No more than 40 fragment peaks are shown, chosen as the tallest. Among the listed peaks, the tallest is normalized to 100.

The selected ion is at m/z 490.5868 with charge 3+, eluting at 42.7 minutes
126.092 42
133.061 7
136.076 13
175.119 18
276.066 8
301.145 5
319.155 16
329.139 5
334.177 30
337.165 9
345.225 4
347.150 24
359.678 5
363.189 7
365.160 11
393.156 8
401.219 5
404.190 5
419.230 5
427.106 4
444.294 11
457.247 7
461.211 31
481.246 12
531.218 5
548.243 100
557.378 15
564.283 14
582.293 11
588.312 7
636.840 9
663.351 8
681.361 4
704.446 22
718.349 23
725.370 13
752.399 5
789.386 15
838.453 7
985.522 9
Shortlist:
1. YK(ac)FTVAK(ac)SGNDR (confidence 80%)
Neutral mass: 1468.739 Da
Explained peaks: 548.24 y5, 126.09 immonium K(ac)-NH3, 461.21 y4, 334.18 b2, 718.35 y6, 175.12 y1, 789.39 y7, 564.28 b4-H2O, 136.08 immonium Y, 481.25 b3, 582.29 b4, 663.35 b5-H2O, 401.22 internal K(ac)FT-H2O, 404.19 y3, 359.68 y6²⁺, 419.23 internal K(ac)FT, 752.40 b6, 531.22 y5-NH3, 681.36 b5

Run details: The specimen is from Saccharomyces cerevisiae. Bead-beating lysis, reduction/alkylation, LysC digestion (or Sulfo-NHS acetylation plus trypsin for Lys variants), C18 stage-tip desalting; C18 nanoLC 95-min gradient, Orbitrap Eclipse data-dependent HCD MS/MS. The protease used was trypsin. Acquired on Orbitrap Eclipse with HCD.